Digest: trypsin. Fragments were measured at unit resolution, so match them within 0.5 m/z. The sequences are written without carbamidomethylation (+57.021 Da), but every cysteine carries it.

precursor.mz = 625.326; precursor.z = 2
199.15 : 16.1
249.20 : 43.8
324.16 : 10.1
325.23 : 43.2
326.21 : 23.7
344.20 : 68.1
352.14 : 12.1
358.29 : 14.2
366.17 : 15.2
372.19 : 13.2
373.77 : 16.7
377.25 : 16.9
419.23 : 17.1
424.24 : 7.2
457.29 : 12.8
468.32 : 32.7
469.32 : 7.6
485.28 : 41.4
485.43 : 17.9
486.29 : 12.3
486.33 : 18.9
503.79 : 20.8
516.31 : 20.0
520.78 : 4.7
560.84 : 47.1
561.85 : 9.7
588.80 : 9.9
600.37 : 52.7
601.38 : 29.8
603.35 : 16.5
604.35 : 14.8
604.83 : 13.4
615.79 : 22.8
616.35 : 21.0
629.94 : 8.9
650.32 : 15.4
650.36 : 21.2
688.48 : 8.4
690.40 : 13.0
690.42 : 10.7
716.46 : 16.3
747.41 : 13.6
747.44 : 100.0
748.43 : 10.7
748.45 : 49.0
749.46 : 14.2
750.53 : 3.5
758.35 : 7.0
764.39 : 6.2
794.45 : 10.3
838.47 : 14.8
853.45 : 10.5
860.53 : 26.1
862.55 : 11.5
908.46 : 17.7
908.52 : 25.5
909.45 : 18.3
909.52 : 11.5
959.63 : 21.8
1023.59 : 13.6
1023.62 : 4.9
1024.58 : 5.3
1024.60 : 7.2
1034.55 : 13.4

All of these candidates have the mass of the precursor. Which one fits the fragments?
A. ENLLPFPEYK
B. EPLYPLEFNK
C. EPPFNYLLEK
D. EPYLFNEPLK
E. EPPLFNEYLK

Final answer: D, EPYLFNEPLK.

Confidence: 0.99
Labelled peaks:
ion	m/z
y6	747.44
y5	600.37
y9^2	560.84
b4-H2O	485.28
y4-H2O	468.32
y7	860.53
b5	650.36
prec-H2O^2	616.35
y4	486.33
a2	199.15
y8	1023.59
b3-H2O	372.19
y6 isotope	748.43
b6	764.39